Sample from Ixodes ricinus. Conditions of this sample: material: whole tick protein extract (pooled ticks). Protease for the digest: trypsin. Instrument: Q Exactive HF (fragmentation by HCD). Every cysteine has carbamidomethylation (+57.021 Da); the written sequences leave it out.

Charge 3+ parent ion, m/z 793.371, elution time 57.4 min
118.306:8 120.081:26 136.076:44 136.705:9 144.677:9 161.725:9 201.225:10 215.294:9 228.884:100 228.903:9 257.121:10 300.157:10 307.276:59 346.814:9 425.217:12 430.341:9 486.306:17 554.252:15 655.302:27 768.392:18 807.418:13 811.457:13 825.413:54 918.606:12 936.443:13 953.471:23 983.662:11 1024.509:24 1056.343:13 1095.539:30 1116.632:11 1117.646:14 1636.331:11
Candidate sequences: {"YSFSYSQAYSVAAQGLTEYSR": "fairly high, 90%"}
Calculated monoisotopic mass: 2377.0863 Da
Matched intensity: 43%
Bond coverage: 8 of 20
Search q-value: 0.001
Measured neutral mass: 2377.091 Da
Order not shown by the fragments: Y1-V11, Y19-R21
Assignments: 120.08 (immonium F); 136.08 (immonium Y); 425.22 (y3); 554.25 (y4); 655.30 (y5); 768.39 (y6); 825.41 (y7); 936.44 (y8-NH3); 953.47 (y8); 1024.51 (y9); 1095.54 (y10)